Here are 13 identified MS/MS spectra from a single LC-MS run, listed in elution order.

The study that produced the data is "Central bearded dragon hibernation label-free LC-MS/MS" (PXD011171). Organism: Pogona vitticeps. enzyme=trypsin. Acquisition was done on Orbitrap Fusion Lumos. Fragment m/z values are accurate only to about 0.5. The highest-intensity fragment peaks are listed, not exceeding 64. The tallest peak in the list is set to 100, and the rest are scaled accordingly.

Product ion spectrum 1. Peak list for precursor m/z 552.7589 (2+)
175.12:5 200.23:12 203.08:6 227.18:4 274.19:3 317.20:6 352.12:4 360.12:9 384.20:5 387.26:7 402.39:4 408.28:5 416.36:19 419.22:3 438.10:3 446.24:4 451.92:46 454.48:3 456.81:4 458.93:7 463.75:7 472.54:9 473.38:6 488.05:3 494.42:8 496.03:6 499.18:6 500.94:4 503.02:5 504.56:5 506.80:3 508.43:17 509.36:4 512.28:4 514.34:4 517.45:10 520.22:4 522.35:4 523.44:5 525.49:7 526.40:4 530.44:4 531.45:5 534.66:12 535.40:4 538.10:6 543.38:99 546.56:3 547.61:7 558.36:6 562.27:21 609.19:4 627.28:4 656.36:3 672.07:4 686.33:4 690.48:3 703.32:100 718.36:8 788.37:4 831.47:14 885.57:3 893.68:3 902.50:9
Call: SDAKC[+57.0215]PEAAR
Reliability: firm, 99%
Peak annotations: 203.08 b2; 274.19 b3; 317.20 y3; 384.20 b4-H2O; 416.36 y7++; 446.24 y4; 451.92 y8++; 543.38 y5; 562.27 b5; 686.33 y6-NH3; 703.32 y6; 788.37 b7; 831.47 y7; 902.50 y8

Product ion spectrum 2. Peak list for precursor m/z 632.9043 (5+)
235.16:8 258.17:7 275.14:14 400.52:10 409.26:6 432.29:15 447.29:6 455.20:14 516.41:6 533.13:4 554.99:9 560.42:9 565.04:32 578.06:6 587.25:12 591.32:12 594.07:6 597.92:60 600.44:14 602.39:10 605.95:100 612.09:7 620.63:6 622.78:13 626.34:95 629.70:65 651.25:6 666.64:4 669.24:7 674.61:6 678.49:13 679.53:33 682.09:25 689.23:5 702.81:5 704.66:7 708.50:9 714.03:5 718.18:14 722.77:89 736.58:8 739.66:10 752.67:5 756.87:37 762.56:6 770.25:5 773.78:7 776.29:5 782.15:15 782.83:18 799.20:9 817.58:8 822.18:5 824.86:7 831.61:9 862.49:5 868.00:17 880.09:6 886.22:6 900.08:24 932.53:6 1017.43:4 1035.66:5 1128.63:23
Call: HHGDHSRGHQEAQSPHPHPVDQEKTVGR
Reliability: firm, 99%
Peak annotations: 275.14 b2; 409.26 y7++; 432.29 y4; 447.29 b4; 554.99 b15+++; 560.42 y5; 565.04 y10++; 600.44 b16+++; 629.70 parent-H2O^5; 678.49 b18+++; 682.09 y12++; 739.66 b13++; 782.15 b21+++; 782.83 b14++; 799.20 y14++; 817.58 y7; 831.61 b15++; 868.00 b23+++; 900.08 b16++; 932.53 y8; 1128.63 y10

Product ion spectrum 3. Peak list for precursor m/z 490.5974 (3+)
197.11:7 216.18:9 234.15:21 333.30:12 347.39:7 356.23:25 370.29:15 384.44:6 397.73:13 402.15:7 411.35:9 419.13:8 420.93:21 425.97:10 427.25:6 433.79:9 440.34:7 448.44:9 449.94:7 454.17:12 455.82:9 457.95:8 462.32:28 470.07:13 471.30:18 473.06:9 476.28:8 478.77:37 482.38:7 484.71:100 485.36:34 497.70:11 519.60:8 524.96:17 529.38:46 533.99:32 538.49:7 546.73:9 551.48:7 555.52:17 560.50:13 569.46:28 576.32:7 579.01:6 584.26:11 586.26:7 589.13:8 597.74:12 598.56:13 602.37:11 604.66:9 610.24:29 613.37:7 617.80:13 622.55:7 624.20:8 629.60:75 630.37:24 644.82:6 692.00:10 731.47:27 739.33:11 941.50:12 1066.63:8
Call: SGMKPTHTTPVVSK
Reliability: firm, 99%
Peak annotations: 216.18 y2-H2O; 234.15 y2; 333.30 y3; 370.29 b7++; 420.93 b8++; 425.97 y8-H2O++; 471.30 b9++; 476.28 y9-H2O++; 484.71 parent-H2O+++; 485.36 y9++; 524.96 y10-H2O++; 529.38 y5; 533.99 y10++; 560.50 b11-H2O++; 569.46 b11++; 584.26 b6-H2O; 597.74 y11++; 602.37 b6; 613.37 y6-NH3; 630.37 y6; 692.00 y13++; 731.47 y7; 739.33 b7; 941.50 b9; 1066.63 y10

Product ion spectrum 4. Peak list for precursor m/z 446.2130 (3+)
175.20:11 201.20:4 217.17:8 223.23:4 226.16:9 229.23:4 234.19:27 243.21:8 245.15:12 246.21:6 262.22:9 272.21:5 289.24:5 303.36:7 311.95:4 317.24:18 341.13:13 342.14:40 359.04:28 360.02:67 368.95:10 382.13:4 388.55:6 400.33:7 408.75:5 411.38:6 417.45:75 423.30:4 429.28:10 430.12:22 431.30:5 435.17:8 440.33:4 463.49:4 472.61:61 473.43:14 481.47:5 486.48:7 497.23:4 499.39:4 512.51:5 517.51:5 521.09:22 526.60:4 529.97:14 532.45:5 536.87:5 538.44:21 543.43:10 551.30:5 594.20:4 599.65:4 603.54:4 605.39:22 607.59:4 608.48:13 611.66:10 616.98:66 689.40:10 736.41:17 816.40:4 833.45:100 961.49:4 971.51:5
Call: NFNQPMC[+57.0215]KAAR
Reliability: firm, 99%
Peak annotations: 175.20 y1; 223.23 y4++; 229.23 y2-NH3; 234.19 a2; 245.15 b2-NH3; 262.22 b2; 303.36 y5++; 317.24 y3; 368.95 y6++; 417.45 y7++; 481.47 y8++; 538.44 y9++; 605.39 y5; 611.66 y10++; 736.41 y6; 816.40 y7-NH3; 833.45 y7; 961.49 y8

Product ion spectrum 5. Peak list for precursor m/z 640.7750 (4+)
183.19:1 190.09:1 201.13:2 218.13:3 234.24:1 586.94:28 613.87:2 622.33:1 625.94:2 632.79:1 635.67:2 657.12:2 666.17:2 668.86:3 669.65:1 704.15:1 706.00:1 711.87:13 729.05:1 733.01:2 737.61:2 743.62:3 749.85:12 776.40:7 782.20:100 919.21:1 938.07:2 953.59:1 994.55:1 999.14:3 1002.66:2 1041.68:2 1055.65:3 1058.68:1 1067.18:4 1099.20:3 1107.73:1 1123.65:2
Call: GC[+57.0215]PLEEGC[+57.0215]GDRFRC[+57.0215]SSGQC[+57.0215]ISK
Reliability: good, 90%
Peak annotations: 218.13 b2; 625.94 y16+++; 668.86 y17+++; 711.87 y18+++; 1067.18 y18++

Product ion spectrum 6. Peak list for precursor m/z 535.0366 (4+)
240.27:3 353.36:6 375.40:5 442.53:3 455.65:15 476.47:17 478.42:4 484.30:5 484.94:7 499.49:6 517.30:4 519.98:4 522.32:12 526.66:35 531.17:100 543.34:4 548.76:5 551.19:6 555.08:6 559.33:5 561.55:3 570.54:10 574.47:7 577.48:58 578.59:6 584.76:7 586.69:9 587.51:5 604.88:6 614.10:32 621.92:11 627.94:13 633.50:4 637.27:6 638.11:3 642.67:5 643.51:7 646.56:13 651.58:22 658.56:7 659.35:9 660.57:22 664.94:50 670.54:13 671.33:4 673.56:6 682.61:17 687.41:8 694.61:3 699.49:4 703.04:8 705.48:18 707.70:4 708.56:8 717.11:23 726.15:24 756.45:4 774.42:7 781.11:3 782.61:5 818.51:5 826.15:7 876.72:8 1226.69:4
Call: KQETSISHSSSFLKTTSIR
Reliability: firm, 99%
Peak annotations: 240.27 b2-NH3; 375.40 y3; 455.65 y12+++; 476.47 y4; 522.32 y14+++; 526.66 y9++; 543.34 b10++; 559.33 y5-H2O; 570.54 y10++; 574.47 b5; 577.48 y5; 578.59 y5 iso1; 586.69 b11++; 614.10 y11++; 621.92 y17-H2O+++; 627.94 y17+++; 651.58 b12-H2O++; 659.35 a6; 660.57 b12++; 670.54 y18+++ or b6-NH3; 682.61 y12++; 705.48 y6; 717.11 b13++ or y13-H2O++; 726.15 y13++; 756.45 b7-H2O; 774.42 b7; 781.11 b14++; 782.61 y14++; 818.51 y7; 826.15 y15++; 876.72 y16++; 1226.69 y11

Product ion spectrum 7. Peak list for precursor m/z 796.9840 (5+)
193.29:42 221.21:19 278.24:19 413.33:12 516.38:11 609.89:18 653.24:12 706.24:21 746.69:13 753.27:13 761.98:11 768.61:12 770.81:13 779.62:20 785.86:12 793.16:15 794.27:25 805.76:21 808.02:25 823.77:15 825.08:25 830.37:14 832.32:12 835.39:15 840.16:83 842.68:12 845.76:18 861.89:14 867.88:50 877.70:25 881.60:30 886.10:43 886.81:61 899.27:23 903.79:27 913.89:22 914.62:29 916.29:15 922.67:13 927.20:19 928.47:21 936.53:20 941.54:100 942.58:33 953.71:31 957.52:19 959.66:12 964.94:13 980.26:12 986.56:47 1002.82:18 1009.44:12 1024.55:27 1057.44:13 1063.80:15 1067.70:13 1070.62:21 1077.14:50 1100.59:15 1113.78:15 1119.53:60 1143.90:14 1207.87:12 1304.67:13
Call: GYGYGQGAGTLSMDKGEALGIKHEGAQPHQPTNNPNASK
Reliability: good, 90%
Peak annotations: 193.29 a2; 221.21 b2 or b4++; 278.24 b3; 516.38 y5; 794.27 b9-NH3; 913.89 y17++ or y26+++; 957.52 b20++ or y27+++; 986.56 y28+++; 1070.62 y10; 1119.53 y21++ or y33+++; 1304.67 y12

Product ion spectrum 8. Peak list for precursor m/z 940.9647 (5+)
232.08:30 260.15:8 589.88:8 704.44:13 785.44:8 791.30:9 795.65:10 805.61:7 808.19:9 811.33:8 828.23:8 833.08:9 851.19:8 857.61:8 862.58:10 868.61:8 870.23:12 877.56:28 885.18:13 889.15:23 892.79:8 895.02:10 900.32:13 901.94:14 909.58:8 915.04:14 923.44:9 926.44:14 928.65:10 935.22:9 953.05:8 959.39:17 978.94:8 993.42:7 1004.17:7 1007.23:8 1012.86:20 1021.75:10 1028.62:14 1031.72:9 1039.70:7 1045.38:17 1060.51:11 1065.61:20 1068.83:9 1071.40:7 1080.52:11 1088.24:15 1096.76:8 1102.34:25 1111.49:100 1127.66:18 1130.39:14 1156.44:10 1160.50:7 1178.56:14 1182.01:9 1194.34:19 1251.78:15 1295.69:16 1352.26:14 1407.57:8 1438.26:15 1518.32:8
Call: C[+57.0215]VPGRWQC[+57.0215]DYDNDC[+57.0215]GDNSDEESC[+57.0215]KPRPC[+57.0215]SESEFSC[+57.0215]ANGR
Reliability: good, 90%
Peak annotations: 232.08 y2 or a2; 260.15 b2; 811.33 y7; 877.56 y15++; 901.94 y23+++; 923.44 y8-NH3; 959.39 y25+++; 1021.75 y17++; 1156.44 y10; 1194.34 y20++; 1251.78 y21++; 1352.26 y23++; 1438.26 y25++; 1518.32 y26++

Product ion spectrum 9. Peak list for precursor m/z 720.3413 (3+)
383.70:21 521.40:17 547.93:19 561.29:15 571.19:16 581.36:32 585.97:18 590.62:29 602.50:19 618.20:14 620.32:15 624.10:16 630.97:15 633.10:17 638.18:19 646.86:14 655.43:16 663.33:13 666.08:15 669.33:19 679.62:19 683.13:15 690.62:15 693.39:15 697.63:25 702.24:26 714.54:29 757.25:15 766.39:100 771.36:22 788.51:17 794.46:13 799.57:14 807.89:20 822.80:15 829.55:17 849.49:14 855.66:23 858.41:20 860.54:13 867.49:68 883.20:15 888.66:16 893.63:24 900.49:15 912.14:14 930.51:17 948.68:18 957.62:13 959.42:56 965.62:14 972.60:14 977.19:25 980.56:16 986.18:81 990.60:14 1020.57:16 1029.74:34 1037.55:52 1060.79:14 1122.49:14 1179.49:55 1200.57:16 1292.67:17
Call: TSGQGREGGEYGLTPYMEVK
Reliability: firm, 99%
Peak annotations: 383.70 y6++; 581.36 b12-H2O++; 646.86 b13++; 669.33 y5; 697.63 b14++; 714.54 parent-H2O+++; 766.39 y6; 867.49 y7; 893.63 y16++; 957.62 y17++ or b18++; 959.42 b10; 980.56 y8; 986.18 y18++; 1029.74 y19++; 1037.55 y9; 1122.49 b11; 1179.49 b12; 1200.57 y10; 1292.67 b13

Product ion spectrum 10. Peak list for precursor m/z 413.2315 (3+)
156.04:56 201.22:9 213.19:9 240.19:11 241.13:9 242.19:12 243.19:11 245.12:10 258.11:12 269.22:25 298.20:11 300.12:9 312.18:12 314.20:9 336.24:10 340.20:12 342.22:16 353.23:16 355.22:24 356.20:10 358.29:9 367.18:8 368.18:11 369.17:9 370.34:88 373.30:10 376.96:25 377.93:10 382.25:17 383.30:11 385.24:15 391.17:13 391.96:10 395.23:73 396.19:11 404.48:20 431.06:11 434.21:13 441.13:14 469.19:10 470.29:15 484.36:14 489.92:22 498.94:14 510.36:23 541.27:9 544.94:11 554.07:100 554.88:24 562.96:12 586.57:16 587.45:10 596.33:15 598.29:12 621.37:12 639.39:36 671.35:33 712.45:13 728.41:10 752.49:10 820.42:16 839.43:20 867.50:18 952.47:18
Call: IQEDIEKLLH
Reliability: firm, 99%
Peak annotations: 156.04 y1; 242.19 b2; 269.22 y2; 300.12 b5++; 353.23 b3-H2O; 376.96 y6++; 382.25 y3; 434.21 y7++; 469.19 b4-NH3; 498.94 y8++; 510.36 y4; 562.96 y9++; 639.39 y5; 728.41 b6; 752.49 y6; 867.50 y7

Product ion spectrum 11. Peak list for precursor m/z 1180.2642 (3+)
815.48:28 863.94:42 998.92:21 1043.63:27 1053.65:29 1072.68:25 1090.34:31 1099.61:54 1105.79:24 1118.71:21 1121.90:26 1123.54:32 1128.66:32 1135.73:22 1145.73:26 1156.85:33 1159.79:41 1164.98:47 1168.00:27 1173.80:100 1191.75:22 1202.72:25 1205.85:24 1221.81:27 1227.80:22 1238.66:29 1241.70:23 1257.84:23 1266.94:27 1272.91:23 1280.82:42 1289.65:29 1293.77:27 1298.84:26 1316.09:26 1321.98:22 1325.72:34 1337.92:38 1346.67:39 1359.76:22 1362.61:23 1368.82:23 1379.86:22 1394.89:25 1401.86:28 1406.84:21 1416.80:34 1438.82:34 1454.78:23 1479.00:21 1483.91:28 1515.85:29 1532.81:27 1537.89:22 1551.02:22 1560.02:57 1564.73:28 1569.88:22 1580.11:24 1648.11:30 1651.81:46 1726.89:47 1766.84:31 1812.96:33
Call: ATAPAPAKSIVVDFFHC[+57.0215]PPPHAVGQGAPSLHHPQ
Reliability: good, 90%
Peak annotations: 815.48 y7; 863.94 y17++; 1043.63 b20-H2O++ or y29+++; 1053.65 y10-H2O or b31+++; 1099.61 y31+++ or b32+++; 1128.66 y11; 1156.85 b22++ or y33+++; 1159.79 y21++; 1221.81 b13; 1227.80 y12; 1266.94 y23++; 1289.65 b25-H2O++; 1298.84 y13 or b25++; 1316.09 y24++; 1362.61 b27++; 1368.82 b14; 1454.78 b29++; 1515.85 b15 or y28++; 1532.81 y15; 1564.73 y29++; 1580.11 b31++; 1648.11 y31++ or b32++; 1726.89 y17; 1812.96 b17

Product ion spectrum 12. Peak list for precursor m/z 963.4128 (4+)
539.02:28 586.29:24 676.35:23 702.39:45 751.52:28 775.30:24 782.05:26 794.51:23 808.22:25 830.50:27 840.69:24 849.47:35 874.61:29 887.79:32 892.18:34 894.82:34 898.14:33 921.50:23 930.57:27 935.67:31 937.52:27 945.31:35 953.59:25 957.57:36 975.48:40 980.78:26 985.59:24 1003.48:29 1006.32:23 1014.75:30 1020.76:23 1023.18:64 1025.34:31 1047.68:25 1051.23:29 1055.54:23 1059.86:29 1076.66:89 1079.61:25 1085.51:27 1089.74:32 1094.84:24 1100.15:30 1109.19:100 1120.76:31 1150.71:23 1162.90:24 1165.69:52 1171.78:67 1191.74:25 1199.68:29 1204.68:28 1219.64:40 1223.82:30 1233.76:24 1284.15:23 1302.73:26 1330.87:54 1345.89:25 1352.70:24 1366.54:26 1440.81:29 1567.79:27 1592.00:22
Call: AC[+57.0215]NQQM[+15.9949]C[+57.0215]PINC[+57.0215]QLGDFGSWSEC[+57.0215]DPC[+57.0215]IKKQFR
Reliability: good, 90%
Peak annotations: 539.02 y8++; 676.35 y10++ or y16-H2O+++; 894.82 b15-H2O++; 1006.32 b8; 1023.18 y16++; 1076.66 y8; 1100.15 y18-H2O++; 1109.19 y18++; 1165.69 y19++; 1191.74 y9; 1330.87 b22++; 1366.54 y22++; 1567.79 y12

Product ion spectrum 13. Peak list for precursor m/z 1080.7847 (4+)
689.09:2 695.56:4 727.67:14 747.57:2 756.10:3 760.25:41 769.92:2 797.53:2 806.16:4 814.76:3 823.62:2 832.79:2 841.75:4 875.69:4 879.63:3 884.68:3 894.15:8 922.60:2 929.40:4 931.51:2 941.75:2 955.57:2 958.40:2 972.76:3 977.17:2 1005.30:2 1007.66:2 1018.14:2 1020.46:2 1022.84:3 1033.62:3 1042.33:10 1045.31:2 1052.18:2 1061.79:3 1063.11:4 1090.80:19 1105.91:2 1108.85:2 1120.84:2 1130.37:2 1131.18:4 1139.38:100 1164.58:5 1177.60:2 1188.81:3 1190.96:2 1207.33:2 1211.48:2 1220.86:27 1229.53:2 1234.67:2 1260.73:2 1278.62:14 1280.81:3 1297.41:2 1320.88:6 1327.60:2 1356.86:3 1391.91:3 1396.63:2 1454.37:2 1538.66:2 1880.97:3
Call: TDTVYRSPIMNPYAASLYPPPQAPAANYPAAAARAPVMC[+57.0215]R
Reliability: good, 90%
Peak annotations: 727.67 y21+++; 769.92 b13++; 884.68 b16++; 894.15 y17++; 1033.62 b9; 1042.33 y20++; 1090.80 y21++; 1139.38 y22++; 1164.58 b10; 1220.86 y23++; 1278.62 b11; 1320.88 y25++; 1391.91 y27++; 1538.66 b13; 1880.97 b17